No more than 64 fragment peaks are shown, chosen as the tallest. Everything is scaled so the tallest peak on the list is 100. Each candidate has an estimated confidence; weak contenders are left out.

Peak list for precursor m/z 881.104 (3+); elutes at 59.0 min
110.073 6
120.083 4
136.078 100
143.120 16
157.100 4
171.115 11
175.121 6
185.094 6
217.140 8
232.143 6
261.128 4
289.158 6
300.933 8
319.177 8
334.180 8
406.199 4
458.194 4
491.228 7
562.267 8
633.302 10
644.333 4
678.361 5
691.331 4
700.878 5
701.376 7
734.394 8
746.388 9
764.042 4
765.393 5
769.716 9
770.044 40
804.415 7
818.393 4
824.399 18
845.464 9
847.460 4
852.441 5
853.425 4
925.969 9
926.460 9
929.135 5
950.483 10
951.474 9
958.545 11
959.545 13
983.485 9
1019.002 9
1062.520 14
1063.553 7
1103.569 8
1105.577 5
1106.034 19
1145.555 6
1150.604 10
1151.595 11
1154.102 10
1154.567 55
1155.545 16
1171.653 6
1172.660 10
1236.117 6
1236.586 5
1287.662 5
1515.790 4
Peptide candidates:
  GIYPSSAN(+0.98)FSTDLHSLGQYIQEGR (good)
Modified residues: deamidation on N8
Elemental formula: C116H173N31O40
Calculated mass: 2640.2456 Da
Share of listed intensity explained: 62%
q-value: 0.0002
Fragment assignments:
110.073 6 immonium H
120.083 4 immonium F
136.078 100 immonium Y
143.120 16 a2
157.100 4 PS-CO internal
171.115 11 b2
175.121 6 y1
185.094 6 PS internal
217.140 8 ?
232.143 6 y2
261.128 4 YP internal
289.158 6 ?
300.933 8 ?
319.177 8 ?
334.180 8 b3
406.199 4 ?
458.194 4 PSSAN(+0.98) internal
491.228 7 ?
562.267 8 ?
633.302 10 ?
644.333 4 y11++
678.361 5 ?
691.331 4 ?
700.878 5 y12++
701.376 7 y12++ isotope
734.394 8 ?
746.388 9 ?
764.042 4 ?
765.393 5 y6
769.716 9 ?
770.044 40 y21+++
804.415 7 ?
818.393 4 ?
824.399 18 y22+++
845.464 9 ?
847.460 4 ?
852.441 5 y15++
853.425 4 ?
925.969 9 y16++
926.460 9 ?
929.135 5 ?
950.483 10 y8
951.474 9 ?
958.545 11 ?
959.545 13 ?
983.485 9 y17++
1019.002 9 y18++
1062.520 14 y19++
1063.553 7 ?
1103.569 8 ?
1105.577 5 ?
1106.034 19 y20++
1145.555 6 y21-H2O++
1150.604 10 y10
1151.595 11 ?
1154.102 10 ?
1154.567 55 y21++
1155.545 16 ?
1171.653 6 ?
1172.660 10 ?
1236.117 6 ?
1236.586 5 ?
1287.662 5 y11
1515.790 4 y13

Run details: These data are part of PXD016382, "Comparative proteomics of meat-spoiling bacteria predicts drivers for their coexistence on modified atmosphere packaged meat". The sample: material: bacterial cells; medium: meat simulation medium; time: exponential growth phase. Cleavage enzyme: trypsin. Peptides were fragmented with HCD and the spectra were recorded on Q Exactive HF-X.